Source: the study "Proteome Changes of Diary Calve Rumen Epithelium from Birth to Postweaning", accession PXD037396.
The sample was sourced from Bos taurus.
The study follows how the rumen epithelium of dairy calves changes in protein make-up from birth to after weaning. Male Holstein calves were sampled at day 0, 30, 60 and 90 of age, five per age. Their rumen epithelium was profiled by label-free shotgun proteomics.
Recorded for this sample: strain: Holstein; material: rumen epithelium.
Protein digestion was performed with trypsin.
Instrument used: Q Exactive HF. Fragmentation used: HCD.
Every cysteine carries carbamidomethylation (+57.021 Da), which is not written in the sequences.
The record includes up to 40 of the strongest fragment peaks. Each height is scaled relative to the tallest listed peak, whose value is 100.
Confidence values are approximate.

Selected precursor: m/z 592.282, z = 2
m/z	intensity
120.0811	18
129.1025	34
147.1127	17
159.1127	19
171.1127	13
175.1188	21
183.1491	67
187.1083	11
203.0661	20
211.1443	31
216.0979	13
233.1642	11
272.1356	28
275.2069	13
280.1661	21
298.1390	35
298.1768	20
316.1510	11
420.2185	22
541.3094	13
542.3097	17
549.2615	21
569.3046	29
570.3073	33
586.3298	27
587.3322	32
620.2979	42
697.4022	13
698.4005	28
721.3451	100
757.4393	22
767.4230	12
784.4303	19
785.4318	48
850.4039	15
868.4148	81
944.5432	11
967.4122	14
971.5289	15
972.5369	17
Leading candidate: DSLFTAESGTR
How sure: confident
Bonds covered: 7 of 10; Organism: Bos taurus; Stretches of unproven order: D1-S2, S8-T10
Peaks accounted for: 120.08 is imm. F; 175.12 is y1; 203.07 is b2; 298.14 is b3-H2O; 316.15 is b3; 420.22 is y4; 549.26 is y5; 620.30 is y6; 721.35 is y7; 850.40 is y8-H2O; 868.41 is y8